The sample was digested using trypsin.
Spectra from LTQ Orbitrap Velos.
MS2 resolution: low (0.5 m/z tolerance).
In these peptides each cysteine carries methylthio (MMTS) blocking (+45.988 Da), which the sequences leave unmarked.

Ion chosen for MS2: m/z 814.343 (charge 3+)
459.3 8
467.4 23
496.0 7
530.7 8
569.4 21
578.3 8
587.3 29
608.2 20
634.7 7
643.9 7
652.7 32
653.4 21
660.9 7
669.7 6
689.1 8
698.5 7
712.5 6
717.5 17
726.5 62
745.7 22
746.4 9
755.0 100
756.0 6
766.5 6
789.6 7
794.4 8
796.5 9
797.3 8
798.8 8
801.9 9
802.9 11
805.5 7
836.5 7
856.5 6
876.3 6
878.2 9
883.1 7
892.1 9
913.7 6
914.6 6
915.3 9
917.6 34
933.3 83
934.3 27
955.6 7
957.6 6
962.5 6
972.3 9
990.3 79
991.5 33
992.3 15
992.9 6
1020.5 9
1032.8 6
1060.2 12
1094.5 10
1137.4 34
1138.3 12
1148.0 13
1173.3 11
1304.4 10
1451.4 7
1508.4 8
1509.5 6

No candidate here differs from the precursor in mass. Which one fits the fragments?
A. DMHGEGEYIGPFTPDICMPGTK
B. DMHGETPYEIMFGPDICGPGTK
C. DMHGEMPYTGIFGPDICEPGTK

It is B, DMHGETPYEIMFGPDICGPGTK. b and y ions matched: 6 for A, 25 for B and 3 for C.

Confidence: 99%
Fragment annotation: 608.2 = y6, 933.3 = y9, 990.3 = y10, 1137.4 = y11, 569.4 = y11^2, 634.7 = y12^2, 530.7 = b9^2, 1173.3 = b10, 587.3 = b10^2, 1304.4 = b11, 652.7 = b11^2, 1451.4 = b12, 726.5 = b12^2, 1508.4 = b13, 755.0 = b13^2, 917.6 = b16^2, 1148.0 = b21^2, 915.3 = y9-H2O, 972.3 = y10-H2O, 745.7 = b13-H2O^2, 794.4 = b14-H2O^2, 1020.5 = b18^2 or y19-H2O^2, 1060.2 = b9 or b19-H2O^2, 934.3 = y9 iso1, 1138.3 = y11 iso1, 1509.5 = b13 iso1